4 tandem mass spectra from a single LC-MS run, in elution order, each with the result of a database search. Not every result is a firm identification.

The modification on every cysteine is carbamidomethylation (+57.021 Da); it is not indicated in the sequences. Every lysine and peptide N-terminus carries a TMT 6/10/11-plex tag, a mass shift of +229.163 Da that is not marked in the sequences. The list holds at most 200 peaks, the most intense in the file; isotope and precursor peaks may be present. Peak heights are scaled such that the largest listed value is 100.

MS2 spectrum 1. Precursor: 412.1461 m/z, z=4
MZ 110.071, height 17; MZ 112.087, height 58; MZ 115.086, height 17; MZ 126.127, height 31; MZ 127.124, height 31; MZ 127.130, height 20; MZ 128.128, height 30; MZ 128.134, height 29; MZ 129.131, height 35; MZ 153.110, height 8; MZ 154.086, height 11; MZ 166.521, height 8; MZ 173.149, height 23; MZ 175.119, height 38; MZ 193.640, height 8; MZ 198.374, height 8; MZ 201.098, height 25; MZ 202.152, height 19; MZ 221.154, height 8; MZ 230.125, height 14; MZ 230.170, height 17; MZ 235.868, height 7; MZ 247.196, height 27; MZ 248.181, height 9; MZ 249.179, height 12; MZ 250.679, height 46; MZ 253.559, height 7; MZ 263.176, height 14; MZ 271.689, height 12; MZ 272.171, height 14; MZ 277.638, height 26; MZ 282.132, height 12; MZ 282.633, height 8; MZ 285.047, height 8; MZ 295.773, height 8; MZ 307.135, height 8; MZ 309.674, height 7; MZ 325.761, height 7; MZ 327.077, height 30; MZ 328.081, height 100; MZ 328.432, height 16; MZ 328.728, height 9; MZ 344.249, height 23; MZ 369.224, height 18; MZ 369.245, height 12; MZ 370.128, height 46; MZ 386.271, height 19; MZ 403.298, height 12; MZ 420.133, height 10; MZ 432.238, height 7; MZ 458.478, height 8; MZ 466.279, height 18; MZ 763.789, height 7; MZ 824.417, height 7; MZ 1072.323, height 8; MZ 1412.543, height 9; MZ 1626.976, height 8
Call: not identified

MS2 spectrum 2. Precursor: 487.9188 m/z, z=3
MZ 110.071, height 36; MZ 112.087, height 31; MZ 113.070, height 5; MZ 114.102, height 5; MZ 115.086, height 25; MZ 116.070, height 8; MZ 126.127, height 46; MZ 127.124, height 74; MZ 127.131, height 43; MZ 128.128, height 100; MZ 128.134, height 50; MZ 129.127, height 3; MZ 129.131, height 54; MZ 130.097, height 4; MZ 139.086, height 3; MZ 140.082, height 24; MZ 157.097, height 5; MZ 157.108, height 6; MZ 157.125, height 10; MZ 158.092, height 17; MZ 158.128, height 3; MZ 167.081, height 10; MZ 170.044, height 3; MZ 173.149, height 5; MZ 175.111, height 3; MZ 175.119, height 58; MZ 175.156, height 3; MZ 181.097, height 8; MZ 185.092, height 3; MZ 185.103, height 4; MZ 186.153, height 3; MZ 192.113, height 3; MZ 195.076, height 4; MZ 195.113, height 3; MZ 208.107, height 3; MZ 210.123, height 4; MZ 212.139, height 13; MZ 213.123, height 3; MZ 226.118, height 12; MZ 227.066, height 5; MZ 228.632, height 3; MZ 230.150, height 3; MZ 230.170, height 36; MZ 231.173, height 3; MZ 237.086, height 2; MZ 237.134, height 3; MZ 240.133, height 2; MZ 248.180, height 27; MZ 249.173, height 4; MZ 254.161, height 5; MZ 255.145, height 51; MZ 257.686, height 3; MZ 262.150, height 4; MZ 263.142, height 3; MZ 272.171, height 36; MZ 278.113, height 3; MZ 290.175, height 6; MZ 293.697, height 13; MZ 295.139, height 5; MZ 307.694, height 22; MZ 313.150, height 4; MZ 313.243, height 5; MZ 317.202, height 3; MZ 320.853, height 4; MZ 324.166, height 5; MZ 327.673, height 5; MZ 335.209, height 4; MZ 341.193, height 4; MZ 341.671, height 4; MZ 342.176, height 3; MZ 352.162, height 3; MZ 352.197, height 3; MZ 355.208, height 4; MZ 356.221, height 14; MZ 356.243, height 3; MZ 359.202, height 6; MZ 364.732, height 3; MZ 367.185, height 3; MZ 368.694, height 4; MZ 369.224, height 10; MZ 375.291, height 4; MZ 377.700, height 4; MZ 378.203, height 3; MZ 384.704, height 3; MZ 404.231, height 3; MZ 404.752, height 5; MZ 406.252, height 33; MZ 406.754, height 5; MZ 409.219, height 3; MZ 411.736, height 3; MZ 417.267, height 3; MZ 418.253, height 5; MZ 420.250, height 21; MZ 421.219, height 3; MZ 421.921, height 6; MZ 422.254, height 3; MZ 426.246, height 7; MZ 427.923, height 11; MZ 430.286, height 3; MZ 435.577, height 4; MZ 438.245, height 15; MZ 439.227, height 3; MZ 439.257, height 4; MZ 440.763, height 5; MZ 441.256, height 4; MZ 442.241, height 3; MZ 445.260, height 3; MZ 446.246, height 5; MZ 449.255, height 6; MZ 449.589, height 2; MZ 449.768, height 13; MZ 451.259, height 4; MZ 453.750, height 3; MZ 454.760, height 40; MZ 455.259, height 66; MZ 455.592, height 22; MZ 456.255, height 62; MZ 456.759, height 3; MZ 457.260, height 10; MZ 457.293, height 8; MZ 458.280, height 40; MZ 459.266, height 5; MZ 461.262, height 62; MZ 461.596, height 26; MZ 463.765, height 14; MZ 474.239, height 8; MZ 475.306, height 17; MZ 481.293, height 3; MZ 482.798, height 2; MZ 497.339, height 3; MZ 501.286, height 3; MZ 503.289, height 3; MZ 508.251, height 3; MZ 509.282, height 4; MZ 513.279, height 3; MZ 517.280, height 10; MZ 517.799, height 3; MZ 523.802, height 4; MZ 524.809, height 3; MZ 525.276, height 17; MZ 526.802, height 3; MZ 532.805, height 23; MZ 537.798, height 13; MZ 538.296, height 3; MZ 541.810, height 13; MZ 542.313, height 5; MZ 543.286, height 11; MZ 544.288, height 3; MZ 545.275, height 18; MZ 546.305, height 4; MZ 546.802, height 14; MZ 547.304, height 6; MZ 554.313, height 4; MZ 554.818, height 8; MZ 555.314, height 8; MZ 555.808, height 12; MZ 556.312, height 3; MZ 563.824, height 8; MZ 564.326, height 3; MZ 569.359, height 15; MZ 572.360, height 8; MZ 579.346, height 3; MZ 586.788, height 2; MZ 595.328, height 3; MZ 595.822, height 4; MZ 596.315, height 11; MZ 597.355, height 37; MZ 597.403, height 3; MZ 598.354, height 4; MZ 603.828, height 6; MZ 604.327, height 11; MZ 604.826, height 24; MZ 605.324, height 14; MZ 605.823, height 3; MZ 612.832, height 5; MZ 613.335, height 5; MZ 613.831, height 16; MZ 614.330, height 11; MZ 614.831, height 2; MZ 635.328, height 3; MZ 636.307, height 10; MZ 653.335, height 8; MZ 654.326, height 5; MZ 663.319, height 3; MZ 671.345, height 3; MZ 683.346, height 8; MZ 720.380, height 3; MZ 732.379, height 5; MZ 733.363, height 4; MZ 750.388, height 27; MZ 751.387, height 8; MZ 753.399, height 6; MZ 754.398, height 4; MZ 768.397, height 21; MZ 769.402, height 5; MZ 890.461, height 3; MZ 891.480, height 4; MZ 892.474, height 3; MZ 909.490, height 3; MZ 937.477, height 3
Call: none found

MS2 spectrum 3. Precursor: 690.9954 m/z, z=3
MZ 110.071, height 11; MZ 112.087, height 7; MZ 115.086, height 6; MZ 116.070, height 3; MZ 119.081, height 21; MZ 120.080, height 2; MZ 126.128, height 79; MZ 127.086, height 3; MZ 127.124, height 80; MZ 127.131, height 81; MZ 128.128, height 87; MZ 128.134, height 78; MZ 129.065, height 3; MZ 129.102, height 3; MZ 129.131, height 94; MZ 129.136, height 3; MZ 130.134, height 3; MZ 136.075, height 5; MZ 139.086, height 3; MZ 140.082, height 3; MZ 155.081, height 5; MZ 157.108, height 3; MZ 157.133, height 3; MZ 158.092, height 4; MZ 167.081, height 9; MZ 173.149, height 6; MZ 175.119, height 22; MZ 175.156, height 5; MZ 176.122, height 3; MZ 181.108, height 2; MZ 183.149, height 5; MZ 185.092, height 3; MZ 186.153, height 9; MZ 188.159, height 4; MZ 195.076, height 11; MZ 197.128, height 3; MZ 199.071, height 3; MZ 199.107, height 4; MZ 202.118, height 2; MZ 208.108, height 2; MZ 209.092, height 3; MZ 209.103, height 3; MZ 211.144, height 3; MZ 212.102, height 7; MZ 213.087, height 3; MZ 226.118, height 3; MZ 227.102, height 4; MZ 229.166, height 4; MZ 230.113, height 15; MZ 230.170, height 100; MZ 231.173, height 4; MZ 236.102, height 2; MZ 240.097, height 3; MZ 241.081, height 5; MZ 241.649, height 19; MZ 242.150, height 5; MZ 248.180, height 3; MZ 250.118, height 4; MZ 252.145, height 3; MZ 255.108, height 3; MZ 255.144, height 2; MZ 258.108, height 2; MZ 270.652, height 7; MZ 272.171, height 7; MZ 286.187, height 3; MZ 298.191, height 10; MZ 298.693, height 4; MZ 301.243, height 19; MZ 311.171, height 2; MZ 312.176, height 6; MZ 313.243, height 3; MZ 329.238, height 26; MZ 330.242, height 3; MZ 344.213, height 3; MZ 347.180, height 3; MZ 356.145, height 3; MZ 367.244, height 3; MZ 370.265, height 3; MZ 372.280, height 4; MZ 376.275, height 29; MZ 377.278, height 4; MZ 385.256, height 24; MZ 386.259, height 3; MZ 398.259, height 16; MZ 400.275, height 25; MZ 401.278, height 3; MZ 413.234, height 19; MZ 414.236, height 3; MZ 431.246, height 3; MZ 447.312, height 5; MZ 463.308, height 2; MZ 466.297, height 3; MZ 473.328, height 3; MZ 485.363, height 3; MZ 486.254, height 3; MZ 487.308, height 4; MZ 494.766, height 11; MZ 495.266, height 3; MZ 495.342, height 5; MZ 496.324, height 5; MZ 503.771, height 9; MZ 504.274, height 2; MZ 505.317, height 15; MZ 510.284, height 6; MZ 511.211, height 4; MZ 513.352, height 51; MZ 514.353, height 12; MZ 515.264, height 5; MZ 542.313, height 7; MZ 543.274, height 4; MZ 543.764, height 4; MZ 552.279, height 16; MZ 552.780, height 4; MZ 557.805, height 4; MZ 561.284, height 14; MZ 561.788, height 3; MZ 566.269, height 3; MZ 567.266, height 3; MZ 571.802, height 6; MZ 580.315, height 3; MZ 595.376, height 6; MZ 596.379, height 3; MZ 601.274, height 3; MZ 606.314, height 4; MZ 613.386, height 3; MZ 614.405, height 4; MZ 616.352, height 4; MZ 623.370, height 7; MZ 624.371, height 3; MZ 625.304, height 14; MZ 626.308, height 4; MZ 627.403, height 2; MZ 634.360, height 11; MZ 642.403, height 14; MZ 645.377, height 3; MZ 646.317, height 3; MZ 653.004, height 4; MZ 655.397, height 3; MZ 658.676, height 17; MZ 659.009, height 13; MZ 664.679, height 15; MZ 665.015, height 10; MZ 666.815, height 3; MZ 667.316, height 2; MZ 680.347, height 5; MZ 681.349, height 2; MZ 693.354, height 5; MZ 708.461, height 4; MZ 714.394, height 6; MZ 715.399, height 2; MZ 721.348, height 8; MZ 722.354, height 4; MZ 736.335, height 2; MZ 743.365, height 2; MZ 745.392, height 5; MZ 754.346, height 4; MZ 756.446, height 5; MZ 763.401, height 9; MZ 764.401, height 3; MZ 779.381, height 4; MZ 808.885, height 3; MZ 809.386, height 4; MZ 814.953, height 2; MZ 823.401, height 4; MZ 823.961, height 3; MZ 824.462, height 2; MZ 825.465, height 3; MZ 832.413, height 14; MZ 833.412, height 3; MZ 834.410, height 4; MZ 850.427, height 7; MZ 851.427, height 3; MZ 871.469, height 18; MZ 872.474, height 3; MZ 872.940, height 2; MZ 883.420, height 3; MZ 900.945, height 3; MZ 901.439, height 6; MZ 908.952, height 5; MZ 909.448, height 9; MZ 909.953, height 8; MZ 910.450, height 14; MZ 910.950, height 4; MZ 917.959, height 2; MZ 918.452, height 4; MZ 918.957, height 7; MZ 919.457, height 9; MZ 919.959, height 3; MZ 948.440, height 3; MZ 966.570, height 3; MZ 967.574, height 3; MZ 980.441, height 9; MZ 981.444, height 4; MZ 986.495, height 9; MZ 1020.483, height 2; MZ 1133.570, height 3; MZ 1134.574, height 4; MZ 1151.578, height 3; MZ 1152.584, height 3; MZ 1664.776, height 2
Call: GGS[Phospho]PIIQEPEEPSEHR
Posterior probability: 80%
Ion assignments:
230.170 intact tag
129.131 reporter ion
128.128 reporter ion
127.131 reporter ion
127.124 reporter ion
126.128 reporter ion
128.134 reporter ion
175.119 y1
413.234 b3-H3PO4
625.304 y5
110.071 imm(H)
980.441 y8
721.348 b5
112.087 imm(R-NH3)
623.370 b5-H3PO4
312.176 y2
510.284 b4-H3PO4
693.354 a5
981.444 y8+i
231.173 intact tag+i
626.308 y5+i
158.092 y1-NH3
722.354 b5+i
511.211 b3
754.346 y6
666.815 y11-H2O(2+)
129.136 reporter ion
130.134 reporter ion
344.213 b2
414.236 b3-H3PO4+i
157.108 y1-H2O
624.371 b5-H3PO4+i
176.122 y1+i
736.335 y6-H2O
667.316 y11-H2O(2+)+i

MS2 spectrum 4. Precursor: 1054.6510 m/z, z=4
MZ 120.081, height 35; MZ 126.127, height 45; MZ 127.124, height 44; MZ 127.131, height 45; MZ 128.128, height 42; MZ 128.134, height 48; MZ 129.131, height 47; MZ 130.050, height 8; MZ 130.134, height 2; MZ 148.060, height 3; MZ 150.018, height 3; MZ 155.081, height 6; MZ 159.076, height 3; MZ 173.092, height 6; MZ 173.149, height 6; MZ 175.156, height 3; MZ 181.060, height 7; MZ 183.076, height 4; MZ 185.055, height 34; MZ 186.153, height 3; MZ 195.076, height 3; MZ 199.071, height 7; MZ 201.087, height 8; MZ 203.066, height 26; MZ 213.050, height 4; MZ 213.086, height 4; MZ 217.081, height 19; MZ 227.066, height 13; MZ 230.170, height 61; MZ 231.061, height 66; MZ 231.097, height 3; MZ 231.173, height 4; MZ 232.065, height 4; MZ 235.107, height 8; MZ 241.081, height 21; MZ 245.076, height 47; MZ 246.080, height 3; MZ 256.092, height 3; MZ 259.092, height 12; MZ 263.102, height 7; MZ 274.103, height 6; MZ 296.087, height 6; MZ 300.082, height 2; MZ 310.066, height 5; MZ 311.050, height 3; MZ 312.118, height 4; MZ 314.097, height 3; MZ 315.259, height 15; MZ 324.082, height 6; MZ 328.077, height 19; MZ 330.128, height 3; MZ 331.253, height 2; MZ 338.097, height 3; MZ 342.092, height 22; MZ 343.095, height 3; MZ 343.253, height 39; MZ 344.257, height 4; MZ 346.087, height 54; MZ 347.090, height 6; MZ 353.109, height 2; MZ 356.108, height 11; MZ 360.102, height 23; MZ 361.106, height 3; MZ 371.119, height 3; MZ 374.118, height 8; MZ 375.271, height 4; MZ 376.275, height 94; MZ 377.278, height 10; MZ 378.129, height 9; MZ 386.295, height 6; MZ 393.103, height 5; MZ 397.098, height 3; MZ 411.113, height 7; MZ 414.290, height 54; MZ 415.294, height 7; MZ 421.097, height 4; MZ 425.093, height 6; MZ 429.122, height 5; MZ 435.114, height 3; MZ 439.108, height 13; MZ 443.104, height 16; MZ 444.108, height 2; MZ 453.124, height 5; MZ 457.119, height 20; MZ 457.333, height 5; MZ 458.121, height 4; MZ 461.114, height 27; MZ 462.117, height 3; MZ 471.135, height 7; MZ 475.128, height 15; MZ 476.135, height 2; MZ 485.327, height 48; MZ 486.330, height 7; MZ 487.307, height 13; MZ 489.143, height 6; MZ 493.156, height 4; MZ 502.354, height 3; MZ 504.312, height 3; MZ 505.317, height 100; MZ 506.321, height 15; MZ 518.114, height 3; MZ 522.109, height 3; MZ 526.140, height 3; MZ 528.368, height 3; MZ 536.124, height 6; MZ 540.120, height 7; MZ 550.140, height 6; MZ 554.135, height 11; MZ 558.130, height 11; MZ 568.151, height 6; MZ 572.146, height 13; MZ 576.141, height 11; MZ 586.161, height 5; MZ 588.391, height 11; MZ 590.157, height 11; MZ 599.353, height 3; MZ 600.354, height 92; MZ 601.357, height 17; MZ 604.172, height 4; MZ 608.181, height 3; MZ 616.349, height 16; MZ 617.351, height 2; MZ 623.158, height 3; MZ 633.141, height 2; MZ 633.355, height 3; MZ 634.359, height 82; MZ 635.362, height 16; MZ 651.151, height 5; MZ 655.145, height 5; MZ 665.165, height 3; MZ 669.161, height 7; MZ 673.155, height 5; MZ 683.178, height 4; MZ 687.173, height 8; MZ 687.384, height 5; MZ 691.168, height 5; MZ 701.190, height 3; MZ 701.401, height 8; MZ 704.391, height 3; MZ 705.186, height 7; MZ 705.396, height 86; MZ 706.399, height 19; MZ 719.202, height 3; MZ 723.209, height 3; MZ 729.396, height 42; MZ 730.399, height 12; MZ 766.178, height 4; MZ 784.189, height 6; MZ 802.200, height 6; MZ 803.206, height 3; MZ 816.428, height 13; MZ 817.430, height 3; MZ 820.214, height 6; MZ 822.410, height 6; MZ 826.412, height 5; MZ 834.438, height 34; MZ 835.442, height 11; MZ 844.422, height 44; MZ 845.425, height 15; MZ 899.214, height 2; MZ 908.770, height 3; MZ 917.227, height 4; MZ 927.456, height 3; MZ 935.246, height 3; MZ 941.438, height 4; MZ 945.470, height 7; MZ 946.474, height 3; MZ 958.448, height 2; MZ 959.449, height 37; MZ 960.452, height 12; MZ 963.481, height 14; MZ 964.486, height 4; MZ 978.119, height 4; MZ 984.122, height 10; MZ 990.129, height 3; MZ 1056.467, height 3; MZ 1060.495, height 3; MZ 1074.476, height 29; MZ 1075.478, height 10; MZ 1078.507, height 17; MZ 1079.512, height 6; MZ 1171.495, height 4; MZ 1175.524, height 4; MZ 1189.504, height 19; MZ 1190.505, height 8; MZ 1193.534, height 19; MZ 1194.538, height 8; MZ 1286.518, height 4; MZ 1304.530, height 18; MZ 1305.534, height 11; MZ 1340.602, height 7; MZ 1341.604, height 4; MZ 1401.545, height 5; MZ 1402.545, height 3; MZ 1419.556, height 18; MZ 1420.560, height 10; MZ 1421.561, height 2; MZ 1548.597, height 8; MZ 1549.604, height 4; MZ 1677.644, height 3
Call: unknown

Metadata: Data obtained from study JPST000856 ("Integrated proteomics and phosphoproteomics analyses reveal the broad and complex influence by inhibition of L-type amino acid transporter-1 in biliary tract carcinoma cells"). The biological source of the sample is Homo sapiens. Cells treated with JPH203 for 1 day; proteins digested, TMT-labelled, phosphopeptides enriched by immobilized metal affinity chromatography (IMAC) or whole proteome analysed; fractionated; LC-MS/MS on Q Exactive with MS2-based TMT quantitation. The sample: strain: KKU-055; material: biliary tract cancer cells; extract: IMAC phosphopeptide enrichment. The proteins underwent trypsin digestion. These spectra were measured on Q Exactive.